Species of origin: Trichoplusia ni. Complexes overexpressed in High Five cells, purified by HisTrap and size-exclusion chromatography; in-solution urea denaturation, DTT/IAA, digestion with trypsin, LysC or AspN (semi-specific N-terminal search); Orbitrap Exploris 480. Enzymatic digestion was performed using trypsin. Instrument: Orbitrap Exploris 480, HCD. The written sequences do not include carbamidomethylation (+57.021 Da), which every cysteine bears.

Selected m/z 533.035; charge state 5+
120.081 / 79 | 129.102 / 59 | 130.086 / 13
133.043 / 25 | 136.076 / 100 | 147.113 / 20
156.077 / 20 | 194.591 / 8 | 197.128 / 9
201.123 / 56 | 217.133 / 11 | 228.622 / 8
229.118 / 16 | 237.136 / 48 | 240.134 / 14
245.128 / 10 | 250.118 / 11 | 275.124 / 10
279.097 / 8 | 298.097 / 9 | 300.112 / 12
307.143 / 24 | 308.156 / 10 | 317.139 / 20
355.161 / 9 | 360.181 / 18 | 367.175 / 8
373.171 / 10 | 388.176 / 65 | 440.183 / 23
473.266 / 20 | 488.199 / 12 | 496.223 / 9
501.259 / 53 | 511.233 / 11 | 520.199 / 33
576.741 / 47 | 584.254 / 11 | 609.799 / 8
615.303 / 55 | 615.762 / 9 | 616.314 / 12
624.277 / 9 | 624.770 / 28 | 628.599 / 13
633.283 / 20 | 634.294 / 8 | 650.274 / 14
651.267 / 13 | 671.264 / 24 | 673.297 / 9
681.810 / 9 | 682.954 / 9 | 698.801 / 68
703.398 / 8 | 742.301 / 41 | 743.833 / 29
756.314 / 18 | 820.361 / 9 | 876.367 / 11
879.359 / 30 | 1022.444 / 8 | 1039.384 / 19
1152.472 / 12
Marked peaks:
m/z 147.113: y1
m/z 307.143: y2
m/z 511.233: y4
m/z 671.264: y5
m/z 742.301: y6
m/z 879.359: y7
m/z 440.183: y7²⁺
m/z 1039.384: y8
m/z 520.199: y8²⁺
m/z 1152.472: y9
m/z 576.741: y9²⁺
m/z 650.274: y10²⁺
m/z 698.801: y11²⁺
m/z 756.314: y12²⁺
m/z 820.361: y13²⁺
m/z 628.599: y15³⁺
m/z 682.954: y16³⁺
m/z 317.139: b2
m/z 388.176: b3
m/z 194.591: b3²⁺
m/z 501.259: b4
m/z 615.303: b5
m/z 308.156: b5²⁺
m/z 1022.444: b8
m/z 633.283: b10²⁺
m/z 681.810: b11²⁺
m/z 129.102: y1-H2O
m/z 130.086: y1-NH3
m/z 300.112: b2-NH3
m/z 876.367: b7-NH3
m/z 624.277: b10-H2O²⁺
m/z 624.770: b10-NH3²⁺
m/z 673.297: b11-NH3²⁺
m/z 133.043: a1
m/z 360.181: a3
m/z 473.266: a4
m/z 217.133: int(PF-CO)
m/z 245.128: int(PF)
m/z 279.097: int(YD)
m/z 298.097: int(CH)
m/z 355.161: int(DEK-H2O)
m/z 373.171: int(DEK)
m/z 488.199: int(DEKD)
m/z 120.081: F immonium
m/z 136.076: Y immonium
Sequence: CRAINYDEKDPFLCHACGFCK [0.99]
Modified residues: only the fixed ones
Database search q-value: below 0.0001
Source protein: Protein purity of essence (LOC113494523, A0A7E5VK81)
Position in protein: 3714-3734
Taxon: Trichoplusia ni
Measured neutral mass: 2660.139 Da